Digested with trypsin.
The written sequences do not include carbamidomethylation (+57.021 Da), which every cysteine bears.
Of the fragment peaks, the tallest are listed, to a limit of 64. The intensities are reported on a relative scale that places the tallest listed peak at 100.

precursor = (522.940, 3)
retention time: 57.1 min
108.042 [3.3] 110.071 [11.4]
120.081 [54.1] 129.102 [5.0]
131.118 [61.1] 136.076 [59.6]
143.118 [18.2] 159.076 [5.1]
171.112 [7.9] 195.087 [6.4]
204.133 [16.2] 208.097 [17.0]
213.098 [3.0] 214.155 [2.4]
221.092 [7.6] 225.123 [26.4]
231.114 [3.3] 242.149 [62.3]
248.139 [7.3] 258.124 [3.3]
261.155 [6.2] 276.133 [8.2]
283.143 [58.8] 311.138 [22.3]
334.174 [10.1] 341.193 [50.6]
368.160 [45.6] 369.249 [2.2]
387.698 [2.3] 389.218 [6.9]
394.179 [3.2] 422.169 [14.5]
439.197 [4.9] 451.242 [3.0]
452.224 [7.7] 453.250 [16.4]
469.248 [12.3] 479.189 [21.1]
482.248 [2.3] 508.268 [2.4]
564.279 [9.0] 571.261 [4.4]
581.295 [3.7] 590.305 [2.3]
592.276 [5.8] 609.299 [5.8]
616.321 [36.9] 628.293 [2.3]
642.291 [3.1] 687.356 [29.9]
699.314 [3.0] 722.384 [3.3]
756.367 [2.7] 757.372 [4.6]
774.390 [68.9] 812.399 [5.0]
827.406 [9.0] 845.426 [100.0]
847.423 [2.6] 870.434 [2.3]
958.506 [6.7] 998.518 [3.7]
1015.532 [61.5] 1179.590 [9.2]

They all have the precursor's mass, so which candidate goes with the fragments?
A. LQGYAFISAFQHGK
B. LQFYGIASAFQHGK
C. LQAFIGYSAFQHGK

B. Per candidate, the matched b and y ions number 8 for A, 15 for B and 8 for C.

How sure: very strong, 99%
Peaks accounted for: 845.426: y8, 774.390: y7, 242.149: b2, 1015.532: y10, 136.076: Imm-Y, 283.143: internal FY-CO, 120.081: Imm-F, 341.193: y3, 368.160: internal FYG, 616.321: y5, 687.356: y6, 225.123: b2-NH3, 311.138: internal FY, 143.118: internal GI-CO, 204.133: y2, 469.248: y4, 110.071: Imm-H, 334.174: internal YGI, 827.406: y8-H2O, 276.133: internal QF, 171.112: internal GI, 452.224: y4-NH3, 221.092: internal YG, 248.139: internal QF-CO, 389.218: b3, 958.506: y9, 195.087: internal HG, 609.299: b5, 592.276: b5-NH3, 159.076: internal AS, 129.102: y1-H2O, 439.197: internal QFY, 722.384: b6, 451.242: y4-H2O, 756.367: y7-H2O, 214.155: a2, 508.268: y10++, 387.698: y7++